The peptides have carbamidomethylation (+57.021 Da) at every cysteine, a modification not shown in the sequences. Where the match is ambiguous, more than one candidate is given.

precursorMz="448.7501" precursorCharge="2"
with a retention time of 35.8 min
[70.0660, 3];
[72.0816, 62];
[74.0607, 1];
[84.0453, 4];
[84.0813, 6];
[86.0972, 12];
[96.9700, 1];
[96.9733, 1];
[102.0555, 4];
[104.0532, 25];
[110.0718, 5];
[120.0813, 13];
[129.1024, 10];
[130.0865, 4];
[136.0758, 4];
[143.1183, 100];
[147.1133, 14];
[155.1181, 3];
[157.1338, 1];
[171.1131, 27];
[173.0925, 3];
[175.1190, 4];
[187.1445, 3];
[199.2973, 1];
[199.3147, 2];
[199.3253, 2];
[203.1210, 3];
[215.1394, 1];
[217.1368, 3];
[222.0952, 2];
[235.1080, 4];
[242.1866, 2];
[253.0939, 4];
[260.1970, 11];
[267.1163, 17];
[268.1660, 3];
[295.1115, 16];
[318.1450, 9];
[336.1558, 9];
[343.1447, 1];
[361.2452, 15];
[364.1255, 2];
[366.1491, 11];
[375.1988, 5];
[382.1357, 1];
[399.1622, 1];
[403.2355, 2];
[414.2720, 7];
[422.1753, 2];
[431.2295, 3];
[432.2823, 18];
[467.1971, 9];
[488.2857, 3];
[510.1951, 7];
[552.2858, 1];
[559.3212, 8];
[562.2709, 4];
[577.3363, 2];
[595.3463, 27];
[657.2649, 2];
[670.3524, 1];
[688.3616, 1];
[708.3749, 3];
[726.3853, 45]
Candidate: AVMYATLK (0.99)
PTMs: none | Mass error: +2.1 ppm | Explained intensity: 82% | Neutral mass: 895.486 Da | Order not fixed by the main ion series: A1-V2
Peak labels: 147.1133 = y1; 260.1970 = y2; 361.2452 = y3; 432.2823 = y4; 595.3463 = y5; 726.3853 = y6; 171.1131 = b2; 129.1024 = y1-H2O; 130.0865 = y1-NH3; 242.1866 = y2-H2O; 414.2720 = y4-H2O; 577.3363 = y5-H2O; 708.3749 = y6-H2O; 143.1183 = a2; 173.0925 = int(AT); 187.1445 = int(TL-CO); 215.1394 = int(TL); 235.1080 = int(YA); 267.1163 = int(MY-CO); 295.1115 = int(MY); 318.1450 = int(YAT-H2O); 336.1558 = int(YAT); 366.1491 = int(MYA); 467.1971 = int(MYAT); 72.0816 = imm V; 74.0607 = imm T; 84.0813 = imm K-NH3; 86.0972 = imm L/I; 104.0532 = imm M; 136.0758 = imm Y
Probable second peptide in the scan: HDEQFEALAER (3+, m/z 448.88): 175.1190 = y1; 253.0939 = b2; 375.1988 = y3; 382.1357 = b3; 488.2857 = y4; 510.1951 = b4; 559.3212 = y5; 657.2649 = b5; 688.3616 = y6

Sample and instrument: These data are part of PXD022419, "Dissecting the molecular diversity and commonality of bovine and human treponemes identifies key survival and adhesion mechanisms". Sample details: organism: Treponema phagedenis; material: cell pellet. Proteins were proteolysed with trypsin. For these measurements the instrument was Q Exactive.